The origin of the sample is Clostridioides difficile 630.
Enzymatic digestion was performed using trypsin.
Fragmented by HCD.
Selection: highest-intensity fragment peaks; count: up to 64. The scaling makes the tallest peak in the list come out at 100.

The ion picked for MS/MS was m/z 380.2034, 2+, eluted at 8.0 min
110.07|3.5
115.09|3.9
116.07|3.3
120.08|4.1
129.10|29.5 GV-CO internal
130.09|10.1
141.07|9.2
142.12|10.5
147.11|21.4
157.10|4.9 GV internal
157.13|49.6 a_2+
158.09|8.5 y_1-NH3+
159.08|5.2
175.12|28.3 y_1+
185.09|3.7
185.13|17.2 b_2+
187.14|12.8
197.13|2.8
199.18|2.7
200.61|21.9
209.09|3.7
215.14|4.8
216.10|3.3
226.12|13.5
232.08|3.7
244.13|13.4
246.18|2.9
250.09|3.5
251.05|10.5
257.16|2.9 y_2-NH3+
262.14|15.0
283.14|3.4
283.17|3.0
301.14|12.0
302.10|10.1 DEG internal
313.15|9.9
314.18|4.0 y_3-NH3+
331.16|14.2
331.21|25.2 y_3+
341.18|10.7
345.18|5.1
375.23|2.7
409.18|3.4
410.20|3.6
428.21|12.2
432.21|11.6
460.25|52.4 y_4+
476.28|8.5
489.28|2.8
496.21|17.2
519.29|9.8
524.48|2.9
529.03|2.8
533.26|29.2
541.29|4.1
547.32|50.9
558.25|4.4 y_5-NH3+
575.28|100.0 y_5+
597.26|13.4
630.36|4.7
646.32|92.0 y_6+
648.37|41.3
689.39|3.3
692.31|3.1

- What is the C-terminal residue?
  R = arginine.

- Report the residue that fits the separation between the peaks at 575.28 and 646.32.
  The gap equals 71.04 and corresponds to alanine (A), which has a residue mass of 71.04.

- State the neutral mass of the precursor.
  The m/z less the proton mass (1.00728), all multiplied by 2, is 758.392 Da.

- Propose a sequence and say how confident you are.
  {"LADEGVR": 0.98}

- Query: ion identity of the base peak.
  m/z 575.28: y_5+, the last 5 residues (DEGVR), charge 1+.

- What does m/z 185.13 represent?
  m/z 185.13 is due to b_2+, that is, the first 2 residues (LA), charge 1+.

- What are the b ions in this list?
  b2.